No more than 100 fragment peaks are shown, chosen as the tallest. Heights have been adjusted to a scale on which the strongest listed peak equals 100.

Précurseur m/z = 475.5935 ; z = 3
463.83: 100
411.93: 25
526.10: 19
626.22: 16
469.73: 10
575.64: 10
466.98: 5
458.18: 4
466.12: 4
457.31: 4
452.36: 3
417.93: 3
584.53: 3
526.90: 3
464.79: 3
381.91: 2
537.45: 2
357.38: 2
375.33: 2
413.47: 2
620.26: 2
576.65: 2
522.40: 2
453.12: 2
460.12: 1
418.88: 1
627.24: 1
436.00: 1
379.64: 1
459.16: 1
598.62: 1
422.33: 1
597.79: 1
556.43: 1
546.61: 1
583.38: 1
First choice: SSTVFLPHGPGAVR (prob. 99%)
Modifications: none
Elemental formula: C64H101N19O18
Mass error: +1.0 ppm
Share of listed intensity explained: 66%
Bond coverage: 4 of 13
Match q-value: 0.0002
Precursor neutral mass: 1423.759 Da
Order not fixed by the main ion series: S1-T3, L6-G9, P10-R14
Fragment annotation: {"y9(2+)": 452.36, "y10(2+) +F": 526.10, "y11(2+) +V": 575.64, "b4": 375.33, "b9(2+)": 463.83, "y12(2+) or b13(2+)": 626.22, "precursor-H2O(3+)": 469.73}

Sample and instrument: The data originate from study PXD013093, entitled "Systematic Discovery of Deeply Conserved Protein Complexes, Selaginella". The analysed material came from Selaginella moellendorffii. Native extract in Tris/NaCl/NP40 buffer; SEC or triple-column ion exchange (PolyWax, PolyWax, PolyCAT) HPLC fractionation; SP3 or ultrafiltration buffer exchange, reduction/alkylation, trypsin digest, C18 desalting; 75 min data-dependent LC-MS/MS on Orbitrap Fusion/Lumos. Conditions of this sample: run type: fraction series; material: green tissue; extract: native protein extract, size exclusion chromatography; fraction: SEC fraction 03. Digestion enzyme: trypsin. Spectra were acquired on Orbitrap Fusion Lumos. Expect fragment mass errors of up to 0.5 m/z.